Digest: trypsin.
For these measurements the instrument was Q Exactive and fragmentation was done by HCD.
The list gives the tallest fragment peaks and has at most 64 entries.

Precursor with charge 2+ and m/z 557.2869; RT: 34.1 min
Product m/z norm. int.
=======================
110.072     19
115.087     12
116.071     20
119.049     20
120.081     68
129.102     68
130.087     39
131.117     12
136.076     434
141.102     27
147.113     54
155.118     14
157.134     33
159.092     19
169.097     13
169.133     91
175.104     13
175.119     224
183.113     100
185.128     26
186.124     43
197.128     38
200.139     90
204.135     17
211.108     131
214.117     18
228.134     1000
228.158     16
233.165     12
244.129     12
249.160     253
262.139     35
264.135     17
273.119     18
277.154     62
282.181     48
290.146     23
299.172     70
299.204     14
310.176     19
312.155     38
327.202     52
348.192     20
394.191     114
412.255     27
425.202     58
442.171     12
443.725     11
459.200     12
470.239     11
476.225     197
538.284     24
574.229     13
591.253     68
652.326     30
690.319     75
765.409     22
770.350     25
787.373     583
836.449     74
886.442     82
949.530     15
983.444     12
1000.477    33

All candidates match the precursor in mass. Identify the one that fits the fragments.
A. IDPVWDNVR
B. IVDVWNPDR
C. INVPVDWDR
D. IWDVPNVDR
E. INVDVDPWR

The answer is C, INVPVDWDR. Number of matched b and y ions: 2 for A, 3 for B, 12 for C, 3 for D and 8 for E.

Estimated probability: 99%
Marked peaks: b2 at 228.13, y6 at 787.37, y1 at 175.12, y3 at 476.23, b2-NH3 at 211.11, y6²⁺ at 394.19, internal-VP-CO at 169.13, a2 at 200.14, y7 at 886.44, y5 at 690.32, y4 at 591.25, b3 at 327.20, internal-NV-CO at 186.12, internal-PVD at 312.16, internal-VP at 197.13, y8 at 1000.48, y6-NH3 at 770.35, y2 at 290.15, Imm-W at 159.09, b3-NH3 at 310.18, internal-NV at 214.12, y2-NH3 at 273.12, y4-NH3 at 574.23, y3-NH3 at 459.20, y7²⁺ at 443.73